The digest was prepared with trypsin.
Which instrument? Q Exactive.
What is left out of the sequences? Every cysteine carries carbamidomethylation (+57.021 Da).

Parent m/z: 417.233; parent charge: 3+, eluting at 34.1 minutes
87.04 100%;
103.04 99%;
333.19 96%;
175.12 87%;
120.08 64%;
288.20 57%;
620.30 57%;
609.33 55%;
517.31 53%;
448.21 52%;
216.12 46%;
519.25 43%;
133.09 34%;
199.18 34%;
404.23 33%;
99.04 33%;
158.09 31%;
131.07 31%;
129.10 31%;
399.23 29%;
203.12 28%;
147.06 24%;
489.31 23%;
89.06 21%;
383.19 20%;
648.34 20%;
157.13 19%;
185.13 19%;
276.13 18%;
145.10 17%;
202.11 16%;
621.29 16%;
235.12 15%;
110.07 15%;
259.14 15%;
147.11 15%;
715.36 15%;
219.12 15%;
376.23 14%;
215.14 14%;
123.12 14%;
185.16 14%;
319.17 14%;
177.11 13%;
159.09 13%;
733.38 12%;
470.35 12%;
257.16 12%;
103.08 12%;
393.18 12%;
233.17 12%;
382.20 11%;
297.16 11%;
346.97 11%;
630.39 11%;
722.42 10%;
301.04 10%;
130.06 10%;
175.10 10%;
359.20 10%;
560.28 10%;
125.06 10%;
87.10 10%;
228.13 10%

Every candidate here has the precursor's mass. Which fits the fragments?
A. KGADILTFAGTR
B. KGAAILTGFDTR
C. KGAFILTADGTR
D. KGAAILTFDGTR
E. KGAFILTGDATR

C
The counts of b and y ions that match are 4 for A, 2 for B, 10 for C, 4 for D and 8 for E.

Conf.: 0.99
Peaks accounted for:
y1: 175.12
y3: 333.19
y4: 448.21
y5: 519.25
y6: 620.30
y7: 733.38
b3: 257.16
b4: 404.23
b5: 517.31
b6: 630.39
y1-NH3: 158.09
y2-NH3: 259.14
y7-H2O: 715.36
b3-H2O++: 120.08
a4: 376.23
a5: 489.31
int GAF: 276.13